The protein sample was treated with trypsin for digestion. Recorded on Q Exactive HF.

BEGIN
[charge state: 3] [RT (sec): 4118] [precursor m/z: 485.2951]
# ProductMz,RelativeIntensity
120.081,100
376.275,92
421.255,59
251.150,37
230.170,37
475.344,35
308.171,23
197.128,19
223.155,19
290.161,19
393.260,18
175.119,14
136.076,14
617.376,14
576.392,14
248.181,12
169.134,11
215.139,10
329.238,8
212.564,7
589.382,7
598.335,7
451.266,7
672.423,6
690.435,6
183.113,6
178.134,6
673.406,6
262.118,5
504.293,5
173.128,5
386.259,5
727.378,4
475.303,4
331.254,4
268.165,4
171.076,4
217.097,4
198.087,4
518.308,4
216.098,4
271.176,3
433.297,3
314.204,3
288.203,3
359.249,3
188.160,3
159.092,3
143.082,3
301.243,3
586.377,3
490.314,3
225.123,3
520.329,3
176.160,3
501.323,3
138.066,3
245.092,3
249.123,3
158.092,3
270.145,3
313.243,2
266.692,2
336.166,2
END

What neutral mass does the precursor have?
1452.863 Da, found by subtracting 1.00728 from the m/z and multiplying the difference by 3.

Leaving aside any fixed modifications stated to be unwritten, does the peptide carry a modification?
Yep: a TMT 6/10/11-plex tag on K11.

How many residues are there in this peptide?
11 amino acid residues.

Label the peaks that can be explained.
- 120.081: immonium F
- 376.275: y1
- 421.255: b4
- 251.150: b2
- 230.170: intact tag
- 475.344: y2
- 308.171: b3
- 197.128: int(PV)
- 223.155: a2
- 290.161: b3-18
- 393.260: a4
- 617.376: b6
- 576.392: y3
- 169.134: int(PV-28)
- 589.382: a6
- 672.423: y4-18
- 690.435: y4
- 673.406: y4-17
- 262.118: int(FN)
- 268.165: int(GLP)
- 198.087: int(NT-18)
- 518.308: b5
- 216.098: int(NT)
- 359.249: y1-17
- 490.314: a5

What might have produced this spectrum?
- HLGLPVFNTVK(tmt) 99%

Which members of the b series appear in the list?
b2, b3, b4, b5 and b6.

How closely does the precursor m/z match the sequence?
Theoretical m/z = 485.2958, thus error = -1.4 ppm.